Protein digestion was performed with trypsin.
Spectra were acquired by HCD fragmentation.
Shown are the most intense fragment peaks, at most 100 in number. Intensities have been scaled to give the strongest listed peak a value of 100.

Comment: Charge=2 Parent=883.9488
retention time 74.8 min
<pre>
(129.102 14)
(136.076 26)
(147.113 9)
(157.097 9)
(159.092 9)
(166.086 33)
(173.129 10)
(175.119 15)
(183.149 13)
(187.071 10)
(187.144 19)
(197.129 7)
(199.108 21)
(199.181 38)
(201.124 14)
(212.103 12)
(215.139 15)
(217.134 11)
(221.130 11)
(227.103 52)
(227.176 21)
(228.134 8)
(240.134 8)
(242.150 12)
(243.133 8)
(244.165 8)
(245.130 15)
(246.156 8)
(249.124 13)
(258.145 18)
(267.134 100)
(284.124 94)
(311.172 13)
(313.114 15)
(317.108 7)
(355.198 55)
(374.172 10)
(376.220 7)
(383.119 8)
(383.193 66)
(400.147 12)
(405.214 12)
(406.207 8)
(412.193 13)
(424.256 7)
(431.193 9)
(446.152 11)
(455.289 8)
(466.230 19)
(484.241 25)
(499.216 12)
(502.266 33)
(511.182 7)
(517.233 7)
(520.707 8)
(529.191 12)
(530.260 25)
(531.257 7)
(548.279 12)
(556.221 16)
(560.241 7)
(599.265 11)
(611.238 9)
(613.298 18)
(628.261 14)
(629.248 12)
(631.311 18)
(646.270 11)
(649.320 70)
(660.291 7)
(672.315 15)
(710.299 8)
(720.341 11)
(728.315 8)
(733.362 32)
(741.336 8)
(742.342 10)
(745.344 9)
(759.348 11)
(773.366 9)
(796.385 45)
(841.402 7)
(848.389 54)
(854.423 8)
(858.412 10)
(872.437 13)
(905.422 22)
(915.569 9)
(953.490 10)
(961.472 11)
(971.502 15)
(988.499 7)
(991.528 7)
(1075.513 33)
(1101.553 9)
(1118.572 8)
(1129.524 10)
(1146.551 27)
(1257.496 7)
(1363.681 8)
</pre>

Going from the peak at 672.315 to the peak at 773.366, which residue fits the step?
The interval measures 101.051 and matches threonine (T), residue mass 101.048.

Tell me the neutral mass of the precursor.
It is 1765.883 Da, since (m/z − 1.00728) × 2 gives that value.

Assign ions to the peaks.
267.134 → y2
284.124 → internal PEG
649.320 → y6
383.193 → internal PEGV
796.385 → y7
199.181 → a2
166.086 → y1
484.241 → internal PEGVT
227.176 → b2
631.311 → y6-18
258.145 → internal GVT
672.315 → b6
971.502 → b9
872.437 → b8
249.124 → y2-18
405.214 → y4-18
446.152 → internal ESND
374.172 → internal FPE
953.490 → b9-18
773.366 → b7
1101.553 → b10-17
431.193 → internal FPEG
854.423 → b8-18
1118.572 → b10
240.134 → internal GVT-18
317.108 → internal SND

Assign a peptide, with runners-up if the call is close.
LIESNDTVVFPEGVTF, very strong, 99%

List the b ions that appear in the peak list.
b2, b6, b7, b8, b9 and b10.